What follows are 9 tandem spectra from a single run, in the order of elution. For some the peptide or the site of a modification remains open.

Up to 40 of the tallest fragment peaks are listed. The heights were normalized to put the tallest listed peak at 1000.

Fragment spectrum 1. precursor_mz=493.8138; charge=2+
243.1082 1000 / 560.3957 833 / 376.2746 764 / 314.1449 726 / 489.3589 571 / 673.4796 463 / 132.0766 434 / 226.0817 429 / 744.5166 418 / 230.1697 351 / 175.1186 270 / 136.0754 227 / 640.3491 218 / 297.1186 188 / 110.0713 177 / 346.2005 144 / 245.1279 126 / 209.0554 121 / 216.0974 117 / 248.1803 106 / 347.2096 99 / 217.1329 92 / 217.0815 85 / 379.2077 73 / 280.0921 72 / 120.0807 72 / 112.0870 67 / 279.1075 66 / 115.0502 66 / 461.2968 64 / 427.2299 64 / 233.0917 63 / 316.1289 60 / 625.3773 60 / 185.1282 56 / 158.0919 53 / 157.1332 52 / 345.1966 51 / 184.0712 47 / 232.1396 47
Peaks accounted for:
y1 +K[+229.1629]: 376.27
y2 +L: 489.36
y3 +A: 560.40
y4 +L: 673.48
y5 +A: 744.52
b2 +NQ: 243.11
b3 +A: 314.14
b4 +L: 427.23
b2-NH3: 226.08
b3-NH3: 297.12
int AL-CO: 157.13
int AL: 185.13
intact tag: 230.17
Plausible peptides: {"NQALALK[+229.1629]": "98%"}

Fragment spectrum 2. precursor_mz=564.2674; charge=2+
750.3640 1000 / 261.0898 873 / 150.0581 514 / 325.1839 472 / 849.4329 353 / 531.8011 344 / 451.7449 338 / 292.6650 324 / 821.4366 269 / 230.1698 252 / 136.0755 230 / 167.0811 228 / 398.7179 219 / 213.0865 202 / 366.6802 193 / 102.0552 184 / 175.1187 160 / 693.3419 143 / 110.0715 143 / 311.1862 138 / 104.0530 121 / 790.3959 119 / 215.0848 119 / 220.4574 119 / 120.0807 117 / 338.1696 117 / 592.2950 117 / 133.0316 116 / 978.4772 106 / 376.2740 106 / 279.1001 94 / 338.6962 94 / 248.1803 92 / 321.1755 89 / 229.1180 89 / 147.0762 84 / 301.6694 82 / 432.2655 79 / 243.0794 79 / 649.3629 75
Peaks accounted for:
y1 +M: 150.06
y2 +E: 279.10
b2 +[+229.1629]-TT: 432.27
b3 +C[+57.0215]: 592.30
b4 +T: 693.34
b5 +G: 750.36
b6 +V: 849.43
b7 +E: 978.48
y2-H2O: 261.09
a6: 821.44
E immonium: 102.06
M immonium: 104.05
intact tag: 230.17
Plausible peptides: {"[+229.1629]-TTC[+57.0215]TGVEM": "99%"}

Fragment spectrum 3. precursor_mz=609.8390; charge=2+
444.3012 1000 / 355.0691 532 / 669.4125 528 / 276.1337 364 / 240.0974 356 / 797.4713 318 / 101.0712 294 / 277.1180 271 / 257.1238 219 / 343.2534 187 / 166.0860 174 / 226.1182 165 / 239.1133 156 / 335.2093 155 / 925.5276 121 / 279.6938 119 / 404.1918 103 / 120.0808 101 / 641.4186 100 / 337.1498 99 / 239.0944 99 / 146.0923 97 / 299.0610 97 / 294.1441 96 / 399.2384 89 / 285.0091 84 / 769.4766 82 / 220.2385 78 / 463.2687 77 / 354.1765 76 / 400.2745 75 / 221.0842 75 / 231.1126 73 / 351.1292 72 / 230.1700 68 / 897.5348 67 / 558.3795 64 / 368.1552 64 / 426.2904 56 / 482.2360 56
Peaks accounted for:
y1 +F: 166.09
y2 +Q: 294.14
b1 +[+229.1629]-L: 343.25
b2 +T: 444.30
b4 +PQ: 669.41
b5 +Q: 797.47
b6 +Q: 925.53
y2-H2O: 276.13
y2-NH3: 277.12
y3-H2O: 404.19
b2-H2O: 426.29
a4: 641.42
a5: 769.48
a6: 897.53
int PQ: 226.12
int QQ: 257.12
int PQQ: 354.18
int PQQQ: 482.24
Q immonium: 101.07
F immonium: 120.08
intact tag: 230.17
Plausible peptides: {"[+229.1629]-LTPQQQQF": "99%"}

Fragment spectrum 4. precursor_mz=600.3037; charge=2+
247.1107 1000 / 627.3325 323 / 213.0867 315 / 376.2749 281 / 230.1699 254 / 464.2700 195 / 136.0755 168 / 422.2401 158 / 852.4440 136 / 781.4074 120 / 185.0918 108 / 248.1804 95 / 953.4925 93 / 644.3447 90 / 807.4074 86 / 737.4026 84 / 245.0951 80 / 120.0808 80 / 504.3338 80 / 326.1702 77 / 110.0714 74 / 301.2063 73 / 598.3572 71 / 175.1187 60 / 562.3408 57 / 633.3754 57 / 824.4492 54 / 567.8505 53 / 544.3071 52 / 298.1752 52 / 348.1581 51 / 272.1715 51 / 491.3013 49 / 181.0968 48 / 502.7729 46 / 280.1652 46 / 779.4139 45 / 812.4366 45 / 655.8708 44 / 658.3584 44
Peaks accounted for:
y2 +PM: 247.11
y3 +T: 348.16
b1 +[+229.1629]-A: 301.21
b2 +Y: 464.27
b3 +Y: 627.33
b5 +PG: 781.41
b6 +A: 852.44
b7 +T: 953.49
a6: 824.45
Y immonium: 136.08
intact tag: 230.17
Plausible peptides: {"[+229.1629]-AYYPGATPM": "99%"}

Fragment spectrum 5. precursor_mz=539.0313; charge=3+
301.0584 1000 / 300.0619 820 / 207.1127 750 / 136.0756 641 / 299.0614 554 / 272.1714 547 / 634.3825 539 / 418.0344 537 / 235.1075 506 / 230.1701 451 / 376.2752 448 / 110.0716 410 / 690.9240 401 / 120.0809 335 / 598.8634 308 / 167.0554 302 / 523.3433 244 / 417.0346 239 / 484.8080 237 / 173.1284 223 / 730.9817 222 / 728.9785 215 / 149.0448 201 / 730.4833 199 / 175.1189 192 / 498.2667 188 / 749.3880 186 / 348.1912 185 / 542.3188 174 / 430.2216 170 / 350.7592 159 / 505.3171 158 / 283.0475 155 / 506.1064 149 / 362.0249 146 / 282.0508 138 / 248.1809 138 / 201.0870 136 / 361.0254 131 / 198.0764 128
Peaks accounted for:
y1 +K[+229.1629]: 376.28
y2 +E: 505.32
b2^2 +[+229.1629]-LK[+229.1629]: 350.76
intact tag: 230.17
Plausible peptides: {"[+229.1629]-LK[+229.1629]PLISEK[+229.1629]": "35%"}

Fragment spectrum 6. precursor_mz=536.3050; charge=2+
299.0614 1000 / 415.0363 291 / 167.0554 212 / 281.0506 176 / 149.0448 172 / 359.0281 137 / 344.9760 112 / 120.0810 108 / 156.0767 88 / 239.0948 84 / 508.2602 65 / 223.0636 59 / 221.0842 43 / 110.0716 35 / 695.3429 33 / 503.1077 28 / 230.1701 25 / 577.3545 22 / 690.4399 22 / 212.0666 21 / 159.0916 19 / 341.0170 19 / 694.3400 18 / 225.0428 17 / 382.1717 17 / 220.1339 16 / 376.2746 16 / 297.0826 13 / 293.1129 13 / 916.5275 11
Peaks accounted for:
y1 +H: 156.08
y3 +PE: 382.17
b3 +[+229.1629]-LFS: 577.35
b4 +L: 690.44
b6 +PE: 916.53
H immonium: 110.07
F immonium: 120.08
intact tag: 230.17
Plausible peptides: {"[+229.1629]-LFSLPEH": "40%"}

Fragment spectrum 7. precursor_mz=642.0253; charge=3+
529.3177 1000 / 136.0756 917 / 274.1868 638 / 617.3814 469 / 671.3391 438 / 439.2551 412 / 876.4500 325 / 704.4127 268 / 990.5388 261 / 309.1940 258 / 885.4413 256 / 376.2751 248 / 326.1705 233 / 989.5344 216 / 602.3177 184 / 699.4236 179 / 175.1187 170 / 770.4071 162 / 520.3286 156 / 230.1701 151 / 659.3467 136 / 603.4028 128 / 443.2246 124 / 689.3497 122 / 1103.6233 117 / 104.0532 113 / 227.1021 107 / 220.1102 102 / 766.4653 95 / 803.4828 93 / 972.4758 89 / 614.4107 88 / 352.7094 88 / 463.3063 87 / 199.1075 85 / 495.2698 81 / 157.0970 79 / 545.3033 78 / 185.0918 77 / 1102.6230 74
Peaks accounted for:
y1 +K[+229.1629]: 376.28
y3 +NL: 603.40
y4 +Y: 766.47
b5: 699.42
y5-NH3^2: 439.26
M immonium: 104.05
Y immonium: 136.08
intact tag: 230.17
Plausible peptides: {"[+229.1629]-VVAEAMAEQYNLK[+229.1629]": "50%"}

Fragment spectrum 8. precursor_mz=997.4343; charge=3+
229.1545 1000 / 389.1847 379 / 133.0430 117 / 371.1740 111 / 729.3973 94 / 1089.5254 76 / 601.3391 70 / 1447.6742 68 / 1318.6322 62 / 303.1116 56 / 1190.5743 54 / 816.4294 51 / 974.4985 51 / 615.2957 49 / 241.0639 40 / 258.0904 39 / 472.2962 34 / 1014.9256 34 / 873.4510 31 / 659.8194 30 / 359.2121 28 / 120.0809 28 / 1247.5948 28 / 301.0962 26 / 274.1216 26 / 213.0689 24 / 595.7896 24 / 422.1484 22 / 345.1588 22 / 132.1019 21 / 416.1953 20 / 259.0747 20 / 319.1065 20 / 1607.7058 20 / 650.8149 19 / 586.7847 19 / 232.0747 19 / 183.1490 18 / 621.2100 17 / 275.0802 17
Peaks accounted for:
y1 +L: 132.10
y2 +P: 229.15
y3 +C[+57.0215]: 389.18
b1 +[+229.1629]-E: 359.21
b2 +L: 472.30
b3 +E: 601.34
b4 +Q: 729.40
b5 +S: 816.43
b6 +G: 873.45
b7 +T: 974.50
b8 +D: 1089.53
b9 +T: 1190.57
b10 +G: 1247.59
b11 +A: 1318.63
b12 +E: 1447.67
b13 +C[+57.0215]: 1607.71
y3-H2O: 371.17
int C[+57.0215]A: 232.07
int C[+57.0215]P: 258.09
int IC[+57.0215]: 274.12
int NC[+57.0215]: 275.08
int C[+57.0215]GT-H2O: 301.10
int C[+57.0215]AA: 303.11
int C[+57.0215]GT: 319.11
int AIC[+57.0215]: 345.16
int C[+57.0215]AAI: 416.20
int C[+57.0215]FN: 422.15
F immonium: 120.08
C(cam) immonium: 133.04
Plausible peptides: {"[+229.1629]-ELEQSGTDTGAEC[+57.0215]FNC[+57.0215]GTC[+57.0215]AAIC[+57.0215]PL": "99%"}

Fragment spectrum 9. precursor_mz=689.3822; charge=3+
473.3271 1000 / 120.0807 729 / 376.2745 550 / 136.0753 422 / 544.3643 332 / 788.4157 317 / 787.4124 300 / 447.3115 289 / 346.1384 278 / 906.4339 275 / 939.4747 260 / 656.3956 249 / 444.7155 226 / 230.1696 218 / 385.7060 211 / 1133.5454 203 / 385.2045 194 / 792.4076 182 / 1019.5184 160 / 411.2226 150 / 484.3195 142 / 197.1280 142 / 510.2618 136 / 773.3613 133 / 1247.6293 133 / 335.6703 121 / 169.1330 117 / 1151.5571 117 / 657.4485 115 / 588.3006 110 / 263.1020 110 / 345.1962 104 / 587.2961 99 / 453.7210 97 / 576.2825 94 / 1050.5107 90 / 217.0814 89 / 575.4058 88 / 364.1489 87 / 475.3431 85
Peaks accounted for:
y1 +K[+229.1629]: 376.27
b5: 906.43
b6 +L: 1019.52
b7^2 +R: 588.30
intact tag: 230.17
Plausible peptides: {"[+229.1629]-WMEETLRDRELK[+229.1629] at M+2": "50%"}

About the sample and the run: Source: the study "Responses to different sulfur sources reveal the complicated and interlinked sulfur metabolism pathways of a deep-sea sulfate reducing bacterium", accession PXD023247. Source organism: Oceanidesulfovibrio marinus. Conditions of this sample: run type: fraction series; strain: CS1; material: cells. Digestion enzyme: trypsin. Acquisition: HCD on Q Exactive Plus.